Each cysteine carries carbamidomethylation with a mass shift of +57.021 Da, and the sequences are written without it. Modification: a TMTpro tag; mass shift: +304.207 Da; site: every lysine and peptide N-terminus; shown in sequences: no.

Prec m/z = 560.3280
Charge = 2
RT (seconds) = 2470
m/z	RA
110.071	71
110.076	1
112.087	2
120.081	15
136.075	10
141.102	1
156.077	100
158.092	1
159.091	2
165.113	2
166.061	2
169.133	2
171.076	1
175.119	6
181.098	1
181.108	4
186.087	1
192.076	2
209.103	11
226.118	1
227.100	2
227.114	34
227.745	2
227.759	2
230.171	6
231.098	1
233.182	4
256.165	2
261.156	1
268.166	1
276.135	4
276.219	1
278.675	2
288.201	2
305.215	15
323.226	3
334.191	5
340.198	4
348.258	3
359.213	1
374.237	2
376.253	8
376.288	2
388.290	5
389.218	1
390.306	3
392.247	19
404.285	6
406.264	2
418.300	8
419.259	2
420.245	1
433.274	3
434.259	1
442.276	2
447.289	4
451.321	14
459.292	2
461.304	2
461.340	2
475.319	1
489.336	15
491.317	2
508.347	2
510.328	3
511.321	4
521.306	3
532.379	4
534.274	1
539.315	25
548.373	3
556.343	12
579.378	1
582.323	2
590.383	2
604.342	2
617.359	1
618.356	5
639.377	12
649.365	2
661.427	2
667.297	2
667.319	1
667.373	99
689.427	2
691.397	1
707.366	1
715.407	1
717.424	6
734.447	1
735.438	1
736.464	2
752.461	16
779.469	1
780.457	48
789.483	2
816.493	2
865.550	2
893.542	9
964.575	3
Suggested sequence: SFQIIAH
Match probability: 98%
Alternatives: -
PTMs: only the fixed ones
Monoisotopic mass: 1118.6409 Da
Precursor mass error: +0.5 ppm
Intensity explained: 68%
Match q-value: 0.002
Peptide ends: one end was not made by the enzyme
Fragment annotation: H immonium = 110.071 | F immonium = 120.081 | y_1 = 156.077 | y_2-18 = 209.103 | y_2 = 227.114 | internal FQ = 276.135 | tag ion = 305.215 | y_3 = 340.198 | internal FQI = 389.218 | b_1 = 392.247 | a_2 = 511.321 | b_2-18 = 521.306 | b_2 = 539.315 | a_3 = 639.377 | b_3-18 = 649.365 | b_3 = 667.373 | a_4 = 752.461 | b_4 = 780.457 | a_5 = 865.550 | b_5 = 893.542 | b_6 = 964.575

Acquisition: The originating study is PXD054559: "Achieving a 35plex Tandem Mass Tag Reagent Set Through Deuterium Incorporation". Sample source (organism): Homo sapiens. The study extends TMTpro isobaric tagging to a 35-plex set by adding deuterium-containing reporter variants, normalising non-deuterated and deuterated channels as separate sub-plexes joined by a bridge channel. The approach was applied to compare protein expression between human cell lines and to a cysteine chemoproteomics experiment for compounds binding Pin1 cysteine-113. Sample conditions: material: cells. Digest: trypsin. MS/MS fragmentation: HCD.